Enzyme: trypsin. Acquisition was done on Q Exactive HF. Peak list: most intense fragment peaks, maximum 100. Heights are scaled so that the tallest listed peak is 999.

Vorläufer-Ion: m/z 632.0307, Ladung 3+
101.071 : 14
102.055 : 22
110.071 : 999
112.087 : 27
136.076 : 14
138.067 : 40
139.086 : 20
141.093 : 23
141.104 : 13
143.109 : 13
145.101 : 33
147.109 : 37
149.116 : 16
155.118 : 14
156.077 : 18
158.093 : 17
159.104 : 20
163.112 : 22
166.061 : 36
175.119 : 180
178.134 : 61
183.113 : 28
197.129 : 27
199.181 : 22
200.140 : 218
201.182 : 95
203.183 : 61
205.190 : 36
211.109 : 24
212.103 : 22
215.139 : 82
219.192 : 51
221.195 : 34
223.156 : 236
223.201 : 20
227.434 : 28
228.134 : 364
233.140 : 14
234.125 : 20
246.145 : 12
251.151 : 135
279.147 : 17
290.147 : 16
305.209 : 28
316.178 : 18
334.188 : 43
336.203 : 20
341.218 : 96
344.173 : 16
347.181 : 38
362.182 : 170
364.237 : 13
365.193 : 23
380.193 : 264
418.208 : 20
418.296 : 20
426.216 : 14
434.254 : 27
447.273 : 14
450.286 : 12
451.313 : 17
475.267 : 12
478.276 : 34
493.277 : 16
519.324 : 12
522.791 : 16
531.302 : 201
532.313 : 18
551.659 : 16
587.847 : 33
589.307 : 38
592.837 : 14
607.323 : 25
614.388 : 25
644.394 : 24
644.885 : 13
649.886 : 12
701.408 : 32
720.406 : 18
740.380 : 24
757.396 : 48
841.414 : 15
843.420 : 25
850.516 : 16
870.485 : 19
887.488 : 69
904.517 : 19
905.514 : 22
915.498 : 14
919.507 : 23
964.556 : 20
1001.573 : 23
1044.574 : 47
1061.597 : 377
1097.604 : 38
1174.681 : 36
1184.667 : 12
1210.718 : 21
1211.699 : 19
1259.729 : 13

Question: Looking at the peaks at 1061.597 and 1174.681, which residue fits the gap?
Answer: Taking the difference yields 113.084, in agreement with leucine or isoleucine (L/I), residue mass 113.084.

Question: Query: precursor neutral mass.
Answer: Applying (m/z − 1.00728) × 3 yields 1893.070 Da.

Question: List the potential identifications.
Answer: ELHINLIPNK[iTRAQ8plex]QDR (0.99)

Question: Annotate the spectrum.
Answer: 101.071 = immonium Q; 102.055 = a1; 110.071 = immonium H; 112.087 = immonium R-NH3; 158.093 = y1-NH3; 175.119 = y1; 200.140 = int. IN-CO; 212.103 = int. PN; 215.139 = a2; 223.156 = int. LH-CO; 228.134 = int. IN; 251.151 = int. LH; 290.147 = y2; 341.218 = int. INL; 362.182 = b3-H2O; 364.237 = int. LHI; 365.193 = int. HIN; 380.193 = b3; 418.208 = y3; 475.267 = b4-H2O; 478.276 = int. LHIN; 493.277 = b4; 522.791 = b9(2+); 531.302 = y6(2+); 587.847 = y7(2+); 589.307 = b5-H2O; 607.323 = b5; 644.394 = y8(2+); 701.408 = y9(2+); 720.406 = b6; 850.516 = y4; 887.488 = int. PNK[iTRAQ8plex]QD; 964.556 = y5; 1044.574 = b9; 1061.597 = y6; 1174.681 = y7

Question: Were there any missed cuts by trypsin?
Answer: 1, on the C-terminal side of K10.